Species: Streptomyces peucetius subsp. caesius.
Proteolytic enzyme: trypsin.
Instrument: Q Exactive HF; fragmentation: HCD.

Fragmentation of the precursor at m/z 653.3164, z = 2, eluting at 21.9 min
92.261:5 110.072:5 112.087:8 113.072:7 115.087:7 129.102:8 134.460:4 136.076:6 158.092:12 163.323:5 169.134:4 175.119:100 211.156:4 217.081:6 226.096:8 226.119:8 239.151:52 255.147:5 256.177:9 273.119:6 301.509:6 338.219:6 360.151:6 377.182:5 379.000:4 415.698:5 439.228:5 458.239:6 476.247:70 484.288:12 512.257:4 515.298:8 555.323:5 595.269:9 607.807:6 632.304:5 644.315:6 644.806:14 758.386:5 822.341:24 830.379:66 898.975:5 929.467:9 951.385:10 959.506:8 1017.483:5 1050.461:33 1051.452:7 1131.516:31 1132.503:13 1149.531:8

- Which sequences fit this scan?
  VRVEAC[+57.0215]DVSDR, 0.99

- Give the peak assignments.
  112.087: imm R-NH3, 158.092: y1-NH3+, 175.119: y1+, 239.151: b2-NH3+, 256.177: b2+, 273.119: y2-NH3+, 338.219: b3-NH3+, 360.151: y3-NH3+, 377.182: y3+, 415.698: b7++, 458.239: y4-H2O+, 476.247: y4+, 484.288: b4+, 555.323: b5+, 595.269: y10-NH3++, 644.315: precursor-H2O++, 644.806: precursor-NH3++, 822.341: y7+, 830.379: b7+, 929.467: b8+, 951.385: y8+, 1050.461: y9+, 1131.516: b10+

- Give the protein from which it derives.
  SDR family NAD(P)-dependent oxidoreductase (OGH68_35465, A0ABY6IGU9), residues 3194 to 3204; the same sequence is also encoded elsewhere (other genes: 2).